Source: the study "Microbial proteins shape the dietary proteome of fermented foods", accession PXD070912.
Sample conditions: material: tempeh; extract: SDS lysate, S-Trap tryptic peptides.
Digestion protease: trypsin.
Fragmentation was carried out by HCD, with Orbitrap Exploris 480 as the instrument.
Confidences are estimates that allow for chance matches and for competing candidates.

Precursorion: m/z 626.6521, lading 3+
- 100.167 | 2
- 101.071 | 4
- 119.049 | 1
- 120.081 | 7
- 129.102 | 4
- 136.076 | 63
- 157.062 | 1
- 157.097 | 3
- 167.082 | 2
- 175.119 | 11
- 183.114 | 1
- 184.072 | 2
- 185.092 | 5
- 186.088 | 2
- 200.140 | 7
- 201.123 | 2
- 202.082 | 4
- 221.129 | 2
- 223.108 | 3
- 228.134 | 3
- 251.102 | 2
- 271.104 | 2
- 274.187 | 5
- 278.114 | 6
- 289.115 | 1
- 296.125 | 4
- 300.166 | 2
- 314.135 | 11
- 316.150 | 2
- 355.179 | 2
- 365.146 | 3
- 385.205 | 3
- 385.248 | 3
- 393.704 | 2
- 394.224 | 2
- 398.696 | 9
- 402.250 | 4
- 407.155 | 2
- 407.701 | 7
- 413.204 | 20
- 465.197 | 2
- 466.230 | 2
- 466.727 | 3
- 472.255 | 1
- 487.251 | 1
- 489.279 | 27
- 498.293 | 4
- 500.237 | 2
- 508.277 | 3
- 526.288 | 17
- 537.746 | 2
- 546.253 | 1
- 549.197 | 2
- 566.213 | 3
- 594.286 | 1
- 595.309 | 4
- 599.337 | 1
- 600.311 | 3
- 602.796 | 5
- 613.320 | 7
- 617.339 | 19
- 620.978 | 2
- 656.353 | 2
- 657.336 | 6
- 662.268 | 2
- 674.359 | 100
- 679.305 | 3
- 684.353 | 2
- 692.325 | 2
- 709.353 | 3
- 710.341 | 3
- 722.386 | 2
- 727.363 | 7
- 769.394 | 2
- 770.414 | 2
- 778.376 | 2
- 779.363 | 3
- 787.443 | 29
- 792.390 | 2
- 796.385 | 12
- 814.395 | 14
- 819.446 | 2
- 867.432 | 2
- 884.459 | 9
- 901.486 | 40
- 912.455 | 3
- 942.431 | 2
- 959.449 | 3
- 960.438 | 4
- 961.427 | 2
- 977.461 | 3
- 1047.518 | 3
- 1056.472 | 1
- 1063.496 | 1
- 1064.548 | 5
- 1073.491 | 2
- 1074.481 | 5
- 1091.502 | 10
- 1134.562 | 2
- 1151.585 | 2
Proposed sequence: PSEVLSNSYNLGQSQVR (99%)
Modifications: none
Precursor error: +3.5 ppm
Precursor neutral mass: 1876.934 Da
Order not fixed by the main ion series: P1-S2
Fragment assignments: 101.07: immonium Q, 136.08: immonium Y, 157.10: a2, 167.08: b2-H2O, 175.12: y1, 183.11: internal LS-H2O, 184.07: internal SN-H2O, 185.09: b2, 186.09: internal GQ, 200.14: internal NL-CO, 201.12: internal LS, 202.08: internal SN, 223.11: internal SY-CO, 228.13: internal NL, 251.10: internal SY, 271.10: internal SNS-H2O, 274.19: y2, 278.11: internal YN, 289.12: internal SNS, 296.13: b3-H2O, 300.17: y5-H2O^2, 314.14: b3, 316.15: internal SEV, 365.15: internal NSY, 394.22: y7^2, 402.25: y3, 413.20: b4, 472.26: y4-NH3, 489.28: y4, 498.29: a5, 508.28: b5-H2O, 526.29: b5, 595.31: b6-H2O, 600.31: y5-NH3, 613.32: b6, 617.34: y5, 620.98: prec-NH3^3, 656.35: y6-H2O, 657.34: y6-NH3, 674.36: y6, 709.35: b7-H2O, 710.34: b7-NH3, 727.36: b7, 770.41: y7-NH3, 787.44: y7, 796.39: b8-H2O, 814.40: b8, 884.46: y8-NH3, 901.49: y8, 959.45: b9-H2O, 960.44: b9-NH3, 977.46: b9, 1047.52: y9-NH3, 1064.55: y9, 1073.49: b10-H2O, 1074.48: b10-NH3, 1091.50: b10, 1134.56: y10-NH3, 1151.59: y10